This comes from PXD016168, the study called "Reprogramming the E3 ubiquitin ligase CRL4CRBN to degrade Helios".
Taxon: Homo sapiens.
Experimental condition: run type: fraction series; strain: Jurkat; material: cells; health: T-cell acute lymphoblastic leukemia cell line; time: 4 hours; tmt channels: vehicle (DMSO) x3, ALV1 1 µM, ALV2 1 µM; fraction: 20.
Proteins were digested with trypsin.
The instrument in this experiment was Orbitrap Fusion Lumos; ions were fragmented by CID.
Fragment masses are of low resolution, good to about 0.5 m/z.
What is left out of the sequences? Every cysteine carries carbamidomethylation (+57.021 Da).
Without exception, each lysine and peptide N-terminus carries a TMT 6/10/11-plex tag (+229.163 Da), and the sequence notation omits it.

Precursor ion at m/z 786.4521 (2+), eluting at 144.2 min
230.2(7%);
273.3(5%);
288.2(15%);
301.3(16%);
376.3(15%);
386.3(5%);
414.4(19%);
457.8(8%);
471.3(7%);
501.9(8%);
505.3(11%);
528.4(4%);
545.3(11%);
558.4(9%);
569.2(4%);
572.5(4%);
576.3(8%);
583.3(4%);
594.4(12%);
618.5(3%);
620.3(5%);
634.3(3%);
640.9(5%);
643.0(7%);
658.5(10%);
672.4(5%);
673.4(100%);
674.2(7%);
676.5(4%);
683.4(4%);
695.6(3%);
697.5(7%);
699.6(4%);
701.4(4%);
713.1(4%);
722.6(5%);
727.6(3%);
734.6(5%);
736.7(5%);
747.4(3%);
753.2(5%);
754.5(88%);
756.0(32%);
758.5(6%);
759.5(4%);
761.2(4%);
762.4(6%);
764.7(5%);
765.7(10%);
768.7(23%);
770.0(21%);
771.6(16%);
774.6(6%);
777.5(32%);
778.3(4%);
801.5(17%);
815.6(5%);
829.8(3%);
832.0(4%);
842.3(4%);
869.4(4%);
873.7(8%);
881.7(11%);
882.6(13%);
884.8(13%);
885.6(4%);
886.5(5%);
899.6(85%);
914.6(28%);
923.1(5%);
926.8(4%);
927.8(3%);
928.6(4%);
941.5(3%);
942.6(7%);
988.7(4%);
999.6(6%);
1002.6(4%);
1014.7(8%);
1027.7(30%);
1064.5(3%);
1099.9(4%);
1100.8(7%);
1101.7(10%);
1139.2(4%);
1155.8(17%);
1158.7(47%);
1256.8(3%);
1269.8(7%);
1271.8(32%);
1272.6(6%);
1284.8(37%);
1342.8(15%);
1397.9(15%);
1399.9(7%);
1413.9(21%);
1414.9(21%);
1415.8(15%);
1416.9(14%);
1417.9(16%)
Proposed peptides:
#1 ALGSDQLLQELR	confident
Formula: C65[13C]4H119N18[15N]O22
Calculated mass: 1570.8882 Da
Mass error: +0.9 ppm
Backbone bonds with an ion: 11 of 11
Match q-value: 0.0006
Measured neutral mass: 1570.890 Da
Specificity: one end was not made by the enzyme
Residues whose order the peaks leave open: none
Annotation:
y2	288.2
y4	545.3
y5	658.5
y6	771.6
y7	899.6
y8	1014.7
y9	1101.7
y10	1158.7
y11	1271.8
b1	301.3
b2	414.4
b3	471.3
b4	558.4
b5	673.4
b6	801.5
b7	914.6
b8	1027.7
b9	1155.8
b10	1284.8
b11	1397.9
y4-NH3	528.4
y6-NH3	754.5
y7-NH3	882.6
a1	273.3
a8	999.6
a10	1256.8
prec-H2O^2	777.5
y11 M+1	1272.6